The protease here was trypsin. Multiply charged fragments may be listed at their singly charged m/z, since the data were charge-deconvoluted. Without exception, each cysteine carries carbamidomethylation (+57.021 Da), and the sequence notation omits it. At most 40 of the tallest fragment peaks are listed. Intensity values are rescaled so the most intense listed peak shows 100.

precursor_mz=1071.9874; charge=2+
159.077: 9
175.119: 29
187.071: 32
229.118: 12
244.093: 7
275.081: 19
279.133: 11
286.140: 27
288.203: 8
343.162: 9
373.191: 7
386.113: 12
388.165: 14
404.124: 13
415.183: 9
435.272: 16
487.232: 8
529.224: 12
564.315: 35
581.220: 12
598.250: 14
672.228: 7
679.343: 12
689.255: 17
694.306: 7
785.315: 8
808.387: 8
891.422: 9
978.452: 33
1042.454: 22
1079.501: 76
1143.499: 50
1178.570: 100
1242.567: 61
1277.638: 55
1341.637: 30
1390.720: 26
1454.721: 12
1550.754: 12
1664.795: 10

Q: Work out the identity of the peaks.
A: y1 +R = 175.119, y2 +I = 288.203, y3 +F = 435.272, y4 +E = 564.315, y5 +D = 679.343, y6 +E = 808.387, y8 +SM[Oxidation] = 1042.454, y9 +T = 1143.499, y10 +V = 1242.567, y11 +V = 1341.637, y12 +L = 1454.721, b2 +DA = 187.071, b3 +V = 286.140, b4 +E = 415.183, b5 +N = 529.224, b6 +C = 689.255, y7-CH4SO = 891.422, y8-CH4SO = 978.452, y9-CH4SO = 1079.501, y10-CH4SO = 1178.570, y11-CH4SO = 1277.638, y12-CH4SO = 1390.720, y13-CH4SO = 1550.754, y14-CH4SO = 1664.795, b6-NH3 = 672.228, b7-NH3 = 785.315, a2 = 159.077, internal VE = 229.118, internal EN = 244.093, internal NC = 275.081, internal VEN = 343.162, internal CLV = 373.191, internal ENC-H2O = 386.113, internal NCL = 388.165, internal ENC = 404.124, internal NCLV = 487.232

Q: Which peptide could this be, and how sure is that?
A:
1. DAVENCLVVTSM[Oxidation]EDEFIR	high, 99%

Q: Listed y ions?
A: y1, y2, y3, y4, y5, y6, y8, y9, y10, y11 and y12.

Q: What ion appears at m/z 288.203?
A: Identity of m/z 288.203: y2 - the last 2 residues (IR), charge 1+.

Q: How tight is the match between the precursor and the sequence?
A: The theoretical value, m/z 1071.9877, yields a relative error of -0.3 ppm.